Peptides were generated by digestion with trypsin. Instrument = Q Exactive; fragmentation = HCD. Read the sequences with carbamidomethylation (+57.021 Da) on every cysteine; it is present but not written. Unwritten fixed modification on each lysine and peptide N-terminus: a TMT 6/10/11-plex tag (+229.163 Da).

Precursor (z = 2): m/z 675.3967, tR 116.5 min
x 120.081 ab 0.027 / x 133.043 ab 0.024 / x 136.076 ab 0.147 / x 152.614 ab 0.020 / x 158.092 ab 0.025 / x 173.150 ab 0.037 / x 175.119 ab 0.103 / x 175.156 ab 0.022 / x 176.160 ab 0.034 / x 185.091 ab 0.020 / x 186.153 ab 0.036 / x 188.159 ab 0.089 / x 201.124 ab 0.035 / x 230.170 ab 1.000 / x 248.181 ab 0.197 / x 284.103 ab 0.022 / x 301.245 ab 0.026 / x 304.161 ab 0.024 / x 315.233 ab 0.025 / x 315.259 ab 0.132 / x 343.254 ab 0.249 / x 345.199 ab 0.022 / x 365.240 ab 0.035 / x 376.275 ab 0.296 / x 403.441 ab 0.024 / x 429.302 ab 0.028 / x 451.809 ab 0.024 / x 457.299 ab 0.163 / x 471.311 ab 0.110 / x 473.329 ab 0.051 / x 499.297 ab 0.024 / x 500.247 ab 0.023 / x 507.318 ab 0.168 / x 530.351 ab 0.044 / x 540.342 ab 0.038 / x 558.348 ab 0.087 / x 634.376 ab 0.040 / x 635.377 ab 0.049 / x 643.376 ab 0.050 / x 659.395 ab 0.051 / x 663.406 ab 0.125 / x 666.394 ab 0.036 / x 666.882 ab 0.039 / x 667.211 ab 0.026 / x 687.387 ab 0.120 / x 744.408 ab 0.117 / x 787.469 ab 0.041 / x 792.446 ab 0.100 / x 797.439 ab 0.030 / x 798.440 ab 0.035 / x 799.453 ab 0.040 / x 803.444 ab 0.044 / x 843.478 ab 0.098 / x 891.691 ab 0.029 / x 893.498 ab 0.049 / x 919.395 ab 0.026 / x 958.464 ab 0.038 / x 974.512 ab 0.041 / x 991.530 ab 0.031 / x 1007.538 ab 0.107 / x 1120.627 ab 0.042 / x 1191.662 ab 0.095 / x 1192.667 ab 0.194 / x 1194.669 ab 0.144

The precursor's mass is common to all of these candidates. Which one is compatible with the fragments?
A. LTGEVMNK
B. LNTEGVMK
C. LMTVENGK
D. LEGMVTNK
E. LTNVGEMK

B, sequence LNTEGVMK.

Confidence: 0.99
Peak assignments: 376.275 = y1 +K | 507.318 = y2 +M | 663.406 = y4 +GV | 792.446 = y5 +E | 893.498 = y6 +T | 1007.538 = y7 +N | 343.254 = b1 +L | 457.299 = b2 +N | 558.348 = b3 +T | 687.387 = b4 +E | 744.408 = b5 +G | 843.478 = b6 +V | 974.512 = b7 +M | 315.259 = a1 | 429.302 = a2 | 530.351 = a3 | 659.395 = a4 | 666.394 = precursor-18(2+) | 666.882 = precursor-17(2+) | 230.170 = intact tag